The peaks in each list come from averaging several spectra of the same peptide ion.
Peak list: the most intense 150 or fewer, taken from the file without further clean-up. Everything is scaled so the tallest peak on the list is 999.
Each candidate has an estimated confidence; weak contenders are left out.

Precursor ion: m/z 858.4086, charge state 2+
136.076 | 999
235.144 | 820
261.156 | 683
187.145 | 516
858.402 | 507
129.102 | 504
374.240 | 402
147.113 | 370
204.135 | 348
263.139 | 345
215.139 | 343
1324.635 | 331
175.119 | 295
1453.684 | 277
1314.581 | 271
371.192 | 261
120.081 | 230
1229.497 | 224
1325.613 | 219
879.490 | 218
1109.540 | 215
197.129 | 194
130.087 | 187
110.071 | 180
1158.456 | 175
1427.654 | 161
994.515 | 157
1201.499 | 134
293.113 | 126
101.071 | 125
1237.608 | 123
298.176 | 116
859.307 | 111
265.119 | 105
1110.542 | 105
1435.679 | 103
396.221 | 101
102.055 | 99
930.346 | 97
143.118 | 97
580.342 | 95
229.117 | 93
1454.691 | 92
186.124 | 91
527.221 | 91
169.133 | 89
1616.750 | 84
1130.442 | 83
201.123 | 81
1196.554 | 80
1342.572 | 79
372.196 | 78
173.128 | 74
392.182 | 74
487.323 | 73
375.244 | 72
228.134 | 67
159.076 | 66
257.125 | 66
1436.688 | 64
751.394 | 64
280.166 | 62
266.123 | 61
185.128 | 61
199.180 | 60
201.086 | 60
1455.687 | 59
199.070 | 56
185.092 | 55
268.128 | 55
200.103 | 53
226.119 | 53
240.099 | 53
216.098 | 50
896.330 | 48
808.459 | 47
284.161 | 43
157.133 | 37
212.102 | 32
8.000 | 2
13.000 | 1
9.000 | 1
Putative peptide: VYESQDDAVEAILGGK and a sodium ion in place of a proton (+21.982 Da), position not fixed by the fragments
Probability correct: 99%
Close rivals: none close
From protein: Dihydroxy-acid dehydratase (ilvD, P05791)
Assigned peaks:
ion	m/z
imm(Q)	101.071
imm(E)	102.055
y1-H2O	129.102
y1-NH3	130.087
imm(Y)	136.076
y1	147.113
AI-CO internal	157.133
AI internal	185.128
y2-H2O	186.124
EA internal	201.086
VE-CO internal	201.123
y2	204.135
SQ internal	216.098
LGG internal	228.134
VE internal	229.117
a2	235.144
y3	261.156
b2	263.139
YE-CO internal	265.119
YE internal	293.113
AVEA internal	371.192
AVEA internal M+1	372.196
y4	374.240
y4 M+1	375.244
b3	392.182
y5	487.323
p²⁺	858.402
b8	930.346
y10	994.515
y11	1109.540
y11 M+1	1110.542
b10	1158.456
a11	1201.499
b11	1229.497
y12	1237.608
a12	1314.581
y13	1324.635
b12	1342.572
y14-H2O	1435.679
y14-H2O M+1	1436.688
y14	1453.684
y14 M+1	1454.691
y14 M+2	1455.687
y15	1616.750

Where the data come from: Source organism: Escherichia coli. Ion dissociation was performed by HCD.